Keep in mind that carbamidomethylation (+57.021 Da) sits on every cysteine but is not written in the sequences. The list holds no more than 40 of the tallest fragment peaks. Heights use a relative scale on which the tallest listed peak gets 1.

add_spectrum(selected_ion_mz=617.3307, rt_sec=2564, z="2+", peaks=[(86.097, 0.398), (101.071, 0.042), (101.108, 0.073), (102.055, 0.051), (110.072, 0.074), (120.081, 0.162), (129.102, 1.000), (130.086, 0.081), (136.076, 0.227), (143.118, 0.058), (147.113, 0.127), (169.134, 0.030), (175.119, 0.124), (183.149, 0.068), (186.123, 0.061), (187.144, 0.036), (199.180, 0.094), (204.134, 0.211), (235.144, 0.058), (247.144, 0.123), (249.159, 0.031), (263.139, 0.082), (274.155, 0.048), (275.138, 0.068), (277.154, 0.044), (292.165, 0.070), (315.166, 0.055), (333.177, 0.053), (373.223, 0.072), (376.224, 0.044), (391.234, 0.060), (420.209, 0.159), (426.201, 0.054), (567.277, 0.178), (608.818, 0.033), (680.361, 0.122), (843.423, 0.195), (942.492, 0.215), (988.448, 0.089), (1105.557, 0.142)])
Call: KYVYLFSEGK
Chance of being right: 99%
PTMs: none
Intensity explained: 85%
Precursor neutral mass: 1232.647 Da
Order taken from the database: none
Assigned peaks:
129.102,y1-H2O+
86.097,L/I immonium
136.076,Y immonium
942.492,y8+
204.134,y2+
843.423,y7+
567.277,y5+
120.081,F immonium
420.209,y4+
1105.557,y9+
147.113,y1+
680.361,y6+
263.139,int. YV
130.086,y1-NH3+
101.108,a1+
373.223,b3-H2O+
292.165,b2+
275.138,b2-NH3+
186.123,y2-H2O+
391.234,b3+
235.144,int. YV-CO
315.166,y3-H2O+
426.201,int. YVY
333.177,y3+
102.055,E immonium
274.155,b2-H2O+
277.154,int. YL
376.224,int. VYL
608.818,precursor-NH3++
249.159,int. YL-CO

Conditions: Species: Moorella thermoacetica ATCC 39073. The study asks how sporulation temperature affects the structure and protein composition of Moorella thermoacetica spores. Spores were produced at the optimal (55 °C) or low-limit (45 °C) temperature, and total spore protein extracts were compared by label-free shotgun proteomics on three biological replicates per temperature. Proteins were proteolysed with trypsin. Acquisition details: instrument Exactive Plus, fragmentation HCD.